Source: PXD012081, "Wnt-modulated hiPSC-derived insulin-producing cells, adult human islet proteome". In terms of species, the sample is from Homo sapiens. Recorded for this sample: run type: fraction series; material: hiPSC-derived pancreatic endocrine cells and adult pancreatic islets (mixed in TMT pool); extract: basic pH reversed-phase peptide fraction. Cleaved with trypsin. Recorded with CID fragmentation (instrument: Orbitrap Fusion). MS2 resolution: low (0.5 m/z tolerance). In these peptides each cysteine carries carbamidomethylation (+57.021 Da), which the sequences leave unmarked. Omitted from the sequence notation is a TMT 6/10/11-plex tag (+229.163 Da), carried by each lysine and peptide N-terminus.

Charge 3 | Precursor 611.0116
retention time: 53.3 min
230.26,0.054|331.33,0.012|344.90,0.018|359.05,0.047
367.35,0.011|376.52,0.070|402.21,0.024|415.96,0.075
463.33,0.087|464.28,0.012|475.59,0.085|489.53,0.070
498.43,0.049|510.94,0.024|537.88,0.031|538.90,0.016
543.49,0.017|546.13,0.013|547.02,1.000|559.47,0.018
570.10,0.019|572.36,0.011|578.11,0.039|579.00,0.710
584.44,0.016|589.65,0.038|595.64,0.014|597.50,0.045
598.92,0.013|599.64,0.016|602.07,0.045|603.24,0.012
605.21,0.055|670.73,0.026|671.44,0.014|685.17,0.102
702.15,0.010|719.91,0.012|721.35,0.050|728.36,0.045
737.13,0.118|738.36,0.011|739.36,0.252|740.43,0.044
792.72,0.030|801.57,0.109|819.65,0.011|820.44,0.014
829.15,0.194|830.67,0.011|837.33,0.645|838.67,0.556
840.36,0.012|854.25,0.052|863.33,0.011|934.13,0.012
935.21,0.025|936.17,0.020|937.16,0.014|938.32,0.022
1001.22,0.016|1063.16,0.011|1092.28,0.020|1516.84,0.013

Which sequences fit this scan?
EKNFDEFSK (firm, 99%)

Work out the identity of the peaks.
* 463.33 = y2 +SK
* 739.36 = y4 +EF
* 854.25 = y5 +D
* 737.13 = y8 2+ +KNF
* 415.96 = b3 2+ +EKN
* 489.53 = b4 2+ +F
* 547.02 = b5 2+ +D
* 685.17 = b7 2+ +EF
* 721.35 = y4-H2O
* 837.33 = y5-NH3
* 537.88 = b5-H2O 2+
* 605.21 = precursor-H2O 3+
* 464.28 = y2 13C
* 740.43 = y4 13C

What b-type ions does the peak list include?
b3, b4, b5 and b7.

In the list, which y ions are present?
y2, y4, y5 and y8.

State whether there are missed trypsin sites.
1, C-terminal to K2.

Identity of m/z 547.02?
The annotation at m/z 547.02 is b5 2+, which stands for the first 5 residues (EKNFD), charge 2+.